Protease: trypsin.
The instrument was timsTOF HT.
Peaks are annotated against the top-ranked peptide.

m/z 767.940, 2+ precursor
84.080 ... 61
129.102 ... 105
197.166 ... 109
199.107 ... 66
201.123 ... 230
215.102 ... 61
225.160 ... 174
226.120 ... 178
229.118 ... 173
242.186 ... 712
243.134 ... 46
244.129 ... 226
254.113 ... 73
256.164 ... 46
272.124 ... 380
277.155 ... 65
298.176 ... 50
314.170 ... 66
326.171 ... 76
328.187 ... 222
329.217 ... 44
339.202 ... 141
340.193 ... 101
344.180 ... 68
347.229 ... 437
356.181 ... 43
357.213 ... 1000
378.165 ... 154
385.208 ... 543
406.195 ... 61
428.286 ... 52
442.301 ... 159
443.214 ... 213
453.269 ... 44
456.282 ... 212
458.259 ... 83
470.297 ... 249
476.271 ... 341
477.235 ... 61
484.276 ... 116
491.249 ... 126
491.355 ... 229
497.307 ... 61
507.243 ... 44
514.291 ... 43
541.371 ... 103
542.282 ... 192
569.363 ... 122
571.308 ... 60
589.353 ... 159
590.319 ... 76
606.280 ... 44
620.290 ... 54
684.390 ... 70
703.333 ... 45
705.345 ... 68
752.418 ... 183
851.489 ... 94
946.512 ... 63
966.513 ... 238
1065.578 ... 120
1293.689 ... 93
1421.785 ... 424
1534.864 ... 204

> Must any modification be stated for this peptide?
No, none.

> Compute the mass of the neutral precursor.
The value is 1533.865 Da, the product of (m/z − 1.00728) and 2.

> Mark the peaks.
Imm-K-NH3 = 84.080; y1-H2O = 129.102; internal TV = 201.123; internal VD = 215.102; b2-NH3 = 225.160; internal DL = 229.118; b2 = 242.186; internal LE = 243.134; internal KD = 244.129; internal YL = 277.155; internal VDV = 314.170; internal LET-H2O = 326.171; internal DLV = 328.187; a3 = 329.217; b3-H2O = 339.202; internal LET = 344.180; y3 = 347.229; b3 = 357.213; internal DVY = 378.165; internal YLE = 406.195; a4 = 442.301; internal DLVD = 443.214; b4-NH3 = 453.269; internal KDLV = 456.282; y4-H2O = 458.259; b4 = 470.297; y4 = 476.271; internal VDVY = 477.235; internal DVYL = 491.249; internal YLET = 507.243; a5 = 541.371; b5 = 569.363; y5 = 589.353; b6 = 684.390; y6 = 752.418; y7 = 851.489; b8 = 946.512; y8 = 966.513; y9 = 1065.578; y11 = 1293.689; y12 = 1421.785; p = 1534.864

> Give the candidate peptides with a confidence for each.
LKDLVDVYLETVK
Match confidence: very strong, 99%
Not ruled out: n/a

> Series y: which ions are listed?
y3, y4, y5, y6, y7, y8, y9, y11 and y12.

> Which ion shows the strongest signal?
m/z 357.213 is assigned as b3, that is, the first 3 residues (LKD), charge 1+.

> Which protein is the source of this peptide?
Apolipoprotein A-I (A0A8B9EF00, Anser cygnoides), residues 40 to 52; number of other genes with the same peptide: 3.

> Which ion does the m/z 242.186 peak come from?
m/z 242.186 is labelled b2, which refers to the first 2 residues (LK), charge 1+.